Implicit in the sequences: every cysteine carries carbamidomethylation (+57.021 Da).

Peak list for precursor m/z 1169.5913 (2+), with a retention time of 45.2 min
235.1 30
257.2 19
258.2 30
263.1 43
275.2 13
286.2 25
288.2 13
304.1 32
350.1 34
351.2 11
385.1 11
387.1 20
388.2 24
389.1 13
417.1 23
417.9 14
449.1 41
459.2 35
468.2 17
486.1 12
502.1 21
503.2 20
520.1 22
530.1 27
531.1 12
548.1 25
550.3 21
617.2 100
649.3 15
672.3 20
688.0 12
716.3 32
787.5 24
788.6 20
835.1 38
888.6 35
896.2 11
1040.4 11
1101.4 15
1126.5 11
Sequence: VYADVTGEVTSDNVTAVSAAIQK [almost certain, 99%]
Monoisotopic mass: 2337.1700 Da
Intensity explained: 53%
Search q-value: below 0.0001
Neutral mass: 2337.168 Da
Order not shown by the fragments: V1-Y2, A3-D4, G7-E8, V9-D12, N13-V14, T15-A16, S18-A19, Q22-K23
Fragment matches:
| m/z | ion |
|---|---|
| 275.2 | y2 |
| 388.2 | y3 |
| 459.2 | y4 |
| 617.2 | y6 |
| 716.3 | y7 |
| 888.6 | y9 |
| 1101.4 | y11 |
| 896.2 | y18(2+) |
| 263.1 | b2 |
| 449.1 | b4 |
| 548.1 | b5 |
| 649.3 | b6 |
| 835.1 | b8 |
| 235.1 | a2 |
| 520.1 | a5 |
| 530.1 | b5-H2O or y5 |

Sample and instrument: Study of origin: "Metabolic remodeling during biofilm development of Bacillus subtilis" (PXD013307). The sample is from Bacillus subtilis subsp. subtilis NCIB 3610 = ATCC 6051 = DSM 10. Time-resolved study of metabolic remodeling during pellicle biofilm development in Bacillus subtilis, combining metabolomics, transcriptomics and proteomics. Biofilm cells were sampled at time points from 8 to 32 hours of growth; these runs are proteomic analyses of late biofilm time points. Conditions of this sample: strain: NCIB 3610; material: pellicle biofilm cells; time: 32 h. Digestion was done with trypsin. Fragmentation = HCD. Expect fragment mass errors of up to 0.5 m/z.